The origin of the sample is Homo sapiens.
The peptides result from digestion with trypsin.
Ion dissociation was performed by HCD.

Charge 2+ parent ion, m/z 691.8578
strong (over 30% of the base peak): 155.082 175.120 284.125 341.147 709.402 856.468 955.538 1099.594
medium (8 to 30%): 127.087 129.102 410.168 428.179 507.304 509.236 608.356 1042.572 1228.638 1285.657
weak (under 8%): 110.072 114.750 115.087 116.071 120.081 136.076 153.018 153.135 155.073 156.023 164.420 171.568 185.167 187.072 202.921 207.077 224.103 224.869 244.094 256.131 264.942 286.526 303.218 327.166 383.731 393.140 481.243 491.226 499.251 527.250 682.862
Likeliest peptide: PGEGSVFTTGFKR, secure
Mass error: +1.5 ppm
Intensity explained: 85%
Backbone bonds with an ion: 11 of 12
Source protein: Steryl-sulfatase (STS, P08842)
Protein positions: 172-184
Neutral mass: 1381.701 Da
Annotated peaks: 120.081 [immonium F]; 127.087 [a2]; 155.082 [b2]; 175.120 [y1]; 187.072 [internal GE]; 244.094 [internal GEG]; 256.131 [a3]; 284.125 [b3]; 303.218 [y2]; 341.147 [b4]; 410.168 [b5-H2O]; 428.179 [b5]; 499.251 [a6]; 507.304 [y4]; 509.236 [b6-H2O]; 527.250 [b6]; 608.356 [y5]; 709.402 [y6]; 856.468 [y7]; 955.538 [y8]; 1042.572 [y9]; 1099.594 [y10]; 1228.638 [y11]; 1285.657 [y12]